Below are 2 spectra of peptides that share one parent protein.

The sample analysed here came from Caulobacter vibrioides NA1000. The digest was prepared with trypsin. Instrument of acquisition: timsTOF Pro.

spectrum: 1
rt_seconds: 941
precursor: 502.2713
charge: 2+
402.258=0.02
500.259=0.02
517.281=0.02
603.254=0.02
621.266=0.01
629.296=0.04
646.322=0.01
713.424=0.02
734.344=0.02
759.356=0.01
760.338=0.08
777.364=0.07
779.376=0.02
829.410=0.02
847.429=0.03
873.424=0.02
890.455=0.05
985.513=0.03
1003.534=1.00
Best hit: LLMEDARR (0.99)
Fragment assignments: 402.26 (y3+), 500.26 (y4-NH3+), 517.28 (y4+), 629.30 (y5-NH3+), 646.32 (y5+), 759.36 (y6-H2O+), 760.34 (y6-NH3+), 777.36 (y6+), 829.41 (b7+), 873.42 (y7-NH3+), 890.46 (y7+), 1003.53 (parent+)

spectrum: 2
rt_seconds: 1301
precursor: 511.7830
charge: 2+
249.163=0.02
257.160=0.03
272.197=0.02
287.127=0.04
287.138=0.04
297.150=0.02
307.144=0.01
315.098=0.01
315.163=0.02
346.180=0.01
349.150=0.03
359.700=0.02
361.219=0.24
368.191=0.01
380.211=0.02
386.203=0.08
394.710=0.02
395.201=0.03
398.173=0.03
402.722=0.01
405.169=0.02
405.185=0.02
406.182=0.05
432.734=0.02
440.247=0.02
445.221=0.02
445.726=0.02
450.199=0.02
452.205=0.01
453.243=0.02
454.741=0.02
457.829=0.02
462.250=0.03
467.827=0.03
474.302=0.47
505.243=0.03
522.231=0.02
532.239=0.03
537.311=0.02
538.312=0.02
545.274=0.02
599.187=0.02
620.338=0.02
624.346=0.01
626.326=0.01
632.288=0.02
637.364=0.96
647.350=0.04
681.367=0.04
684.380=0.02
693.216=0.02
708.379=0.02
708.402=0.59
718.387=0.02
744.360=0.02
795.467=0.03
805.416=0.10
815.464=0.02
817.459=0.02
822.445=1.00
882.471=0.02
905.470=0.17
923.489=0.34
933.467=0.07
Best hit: VTNAYISVR (0.99)
Fragment assignments: 257.16 (y2-NH3+), 315.16 (b3+), 349.15 (int NAY), 361.22 (y3+), 368.19 (b4-H2O+), 386.20 (b4+), 402.72 (y7-H2O++), 450.20 (int TNAY), 453.24 (y8-H2O++), 462.25 (y8++), 474.30 (y4+), 532.24 (b5-NH3+), 620.34 (y5-NH3+), 637.36 (y5+), 708.40 (y6+), 805.42 (y7-NH3+), 822.45 (y7+), 923.49 (y8+)

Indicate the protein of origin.
Type I secretion outer membrane protein RsaFa (rsaFa, A0A0H3C731).

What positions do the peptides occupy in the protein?
VTNAYISVR (144-152), LLMEDARR (337-344).

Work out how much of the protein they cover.
Sequence coverage: 17/527 residues, 3%.